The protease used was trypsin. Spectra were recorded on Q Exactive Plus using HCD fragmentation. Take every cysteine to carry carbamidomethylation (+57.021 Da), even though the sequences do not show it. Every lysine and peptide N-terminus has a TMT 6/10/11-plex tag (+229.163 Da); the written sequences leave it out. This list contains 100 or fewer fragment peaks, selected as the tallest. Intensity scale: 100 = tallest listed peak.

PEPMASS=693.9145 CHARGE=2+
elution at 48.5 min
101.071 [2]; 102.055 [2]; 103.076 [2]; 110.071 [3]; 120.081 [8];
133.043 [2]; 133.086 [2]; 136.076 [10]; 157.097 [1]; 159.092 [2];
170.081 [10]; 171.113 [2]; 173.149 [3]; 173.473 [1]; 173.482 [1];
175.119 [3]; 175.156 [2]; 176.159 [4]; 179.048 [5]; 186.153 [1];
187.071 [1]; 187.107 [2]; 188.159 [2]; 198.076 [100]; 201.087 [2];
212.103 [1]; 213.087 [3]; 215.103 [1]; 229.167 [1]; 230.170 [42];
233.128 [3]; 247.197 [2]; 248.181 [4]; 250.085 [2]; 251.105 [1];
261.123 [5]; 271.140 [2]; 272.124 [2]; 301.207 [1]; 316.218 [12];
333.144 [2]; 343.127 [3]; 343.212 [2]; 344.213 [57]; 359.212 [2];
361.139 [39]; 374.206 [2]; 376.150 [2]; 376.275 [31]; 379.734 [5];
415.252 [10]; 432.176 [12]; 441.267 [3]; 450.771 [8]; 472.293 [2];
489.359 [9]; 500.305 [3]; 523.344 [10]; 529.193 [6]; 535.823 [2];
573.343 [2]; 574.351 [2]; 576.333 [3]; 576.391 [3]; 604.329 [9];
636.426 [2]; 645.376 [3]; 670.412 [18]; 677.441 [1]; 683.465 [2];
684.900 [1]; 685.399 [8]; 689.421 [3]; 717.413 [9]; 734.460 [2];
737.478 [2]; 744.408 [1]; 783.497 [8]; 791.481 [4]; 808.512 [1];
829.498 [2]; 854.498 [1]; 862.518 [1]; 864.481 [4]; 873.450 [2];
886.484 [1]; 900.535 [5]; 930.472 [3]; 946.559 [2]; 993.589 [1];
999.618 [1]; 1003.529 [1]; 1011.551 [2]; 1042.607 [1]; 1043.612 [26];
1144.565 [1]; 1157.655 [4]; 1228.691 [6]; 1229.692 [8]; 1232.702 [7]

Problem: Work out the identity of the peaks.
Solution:
- 120.081: Imm-F
- 136.076: Imm-Y
- 230.170: whole tag
- 316.218: a1
- 344.213: b1
- 374.206: internal PYI
- 376.275: y1
- 441.267: b2
- 523.344: y2
- 576.333: a3
- 604.329: b3
- 670.412: y3
- 685.399: precursor-NH3++
- 689.421: a4
- 717.413: b4
- 783.497: y4
- 864.481: b5
- 946.559: y5
- 1011.551: b6
- 1043.612: y6

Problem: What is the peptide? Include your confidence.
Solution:
  NPYIFFK [very strong, 99%]